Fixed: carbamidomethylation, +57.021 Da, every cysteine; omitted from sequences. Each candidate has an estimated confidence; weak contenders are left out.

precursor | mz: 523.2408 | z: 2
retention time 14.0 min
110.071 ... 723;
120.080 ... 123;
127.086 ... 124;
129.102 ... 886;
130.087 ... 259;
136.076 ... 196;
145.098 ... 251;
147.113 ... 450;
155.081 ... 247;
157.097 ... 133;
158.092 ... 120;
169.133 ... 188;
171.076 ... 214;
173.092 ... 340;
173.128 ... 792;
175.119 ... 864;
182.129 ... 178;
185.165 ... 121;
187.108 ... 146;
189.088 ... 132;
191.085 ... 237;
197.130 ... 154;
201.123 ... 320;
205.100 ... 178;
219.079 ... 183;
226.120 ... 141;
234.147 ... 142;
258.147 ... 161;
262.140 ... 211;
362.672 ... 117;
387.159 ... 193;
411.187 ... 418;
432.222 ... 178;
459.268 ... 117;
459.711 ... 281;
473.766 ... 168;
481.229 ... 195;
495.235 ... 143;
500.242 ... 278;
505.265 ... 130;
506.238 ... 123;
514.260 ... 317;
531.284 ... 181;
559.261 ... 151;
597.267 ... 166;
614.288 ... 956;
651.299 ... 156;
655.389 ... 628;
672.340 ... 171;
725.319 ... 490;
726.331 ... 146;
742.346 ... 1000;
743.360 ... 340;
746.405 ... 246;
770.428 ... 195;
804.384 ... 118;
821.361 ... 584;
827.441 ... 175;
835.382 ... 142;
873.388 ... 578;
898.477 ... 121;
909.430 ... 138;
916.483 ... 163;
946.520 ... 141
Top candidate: ATMQNLN[-17.0265]DR (prob. 0.70); another sequence or form (prob. 0.30)
Observed mass: 1044.467 Da
Identified fragments:
110.071 ... 723 = none;
120.080 ... 123 = none;
127.086 ... 124 = none;
129.102 ... 886 = none;
130.087 ... 259 = none;
136.076 ... 196 = none;
145.098 ... 251 = a2;
147.113 ... 450 = none;
155.081 ... 247 = b2-H2O;
157.097 ... 133 = none;
158.092 ... 120 = y1-NH3;
169.133 ... 188 = none;
171.076 ... 214 = none;
173.092 ... 340 = b2;
173.128 ... 792 = none;
175.119 ... 864 = y1;
182.129 ... 178 = none;
185.165 ... 121 = none;
187.108 ... 146 = none;
189.088 ... 132 = none;
191.085 ... 237 = none;
197.130 ... 154 = none;
201.123 ... 320 = none;
205.100 ... 178 = none;
219.079 ... 183 = none;
226.120 ... 141 = none;
234.147 ... 142 = none;
258.147 ... 161 = none;
262.140 ... 211 = none;
362.672 ... 117 = y6-H2O(2+);
387.159 ... 193 = y3;
411.187 ... 418 = none;
432.222 ... 178 = none;
459.268 ... 117 = none;
459.711 ... 281 = none;
473.766 ... 168 = none;
481.229 ... 195 = none;
495.235 ... 143 = none;
500.242 ... 278 = y4;
505.265 ... 130 = none;
506.238 ... 123 = none;
514.260 ... 317 = none;
531.284 ... 181 = none;
559.261 ... 151 = none;
597.267 ... 166 = y5-NH3;
614.288 ... 956 = y5;
651.299 ... 156 = none;
655.389 ... 628 = none;
672.340 ... 171 = none;
725.319 ... 490 = y6-NH3;
726.331 ... 146 = none;
742.346 ... 1000 = y6;
743.360 ... 340 = none;
746.405 ... 246 = none;
770.428 ... 195 = none;
804.384 ... 118 = none;
821.361 ... 584 = none;
827.441 ... 175 = none;
835.382 ... 142 = none;
873.388 ... 578 = y7;
898.477 ... 121 = none;
909.430 ... 138 = none;
916.483 ... 163 = none;
946.520 ... 141 = none

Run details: The sample was sourced from Bos taurus. Experimental condition: strain: Holstein; material: rumen epithelium. Digestion was done with trypsin. Instrument = Q Exactive HF; fragmentation = HCD.